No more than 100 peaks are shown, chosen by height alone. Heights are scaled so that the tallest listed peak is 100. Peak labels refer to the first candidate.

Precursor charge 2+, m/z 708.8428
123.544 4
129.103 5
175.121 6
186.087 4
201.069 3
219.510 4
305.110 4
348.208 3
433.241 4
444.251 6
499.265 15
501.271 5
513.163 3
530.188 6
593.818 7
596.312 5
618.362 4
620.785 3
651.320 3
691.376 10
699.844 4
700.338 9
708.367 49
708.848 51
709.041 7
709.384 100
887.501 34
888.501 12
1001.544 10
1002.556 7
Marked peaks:
175.121: y1+
618.362: y5+
887.501: y8+
444.251: y8++
1001.544: y9+
501.271: y9++
593.818: y11++
651.320: y12++
530.188: b5+
513.163: b5-NH3+
699.844: prec-H2O++
700.338: prec-NH3++
708.848: prec++
186.087: internal-GQ
888.501: y8+ isotope
Likeliest peptide: DDGQNPTASLKDR
Certainty: very high, 99%
Modifications: none | Chemical formula: C56H93N19O24 | Explained intensity: 42% | Bonds covered: 6 of 12 | Protein match: Threonine synthase (DEACI_0294, A0A8S0WHY0) | Location: 105-117 | Measured neutral mass: 1415.671 Da

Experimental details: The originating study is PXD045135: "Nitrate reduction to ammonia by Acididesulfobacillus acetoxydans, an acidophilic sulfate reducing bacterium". This sample is of Acididesulfobacillus acetoxydans origin. The sample: strain: DSM 29876; material: cells; medium: anoxic basal medium with glycerol and yeast extract; time: mid-exponential phase; treatment: nitrate as electron acceptor (20 mM nitrate). The digestion used trypsin. Acquisition details: instrument Orbitrap Exploris 480, fragmentation HCD.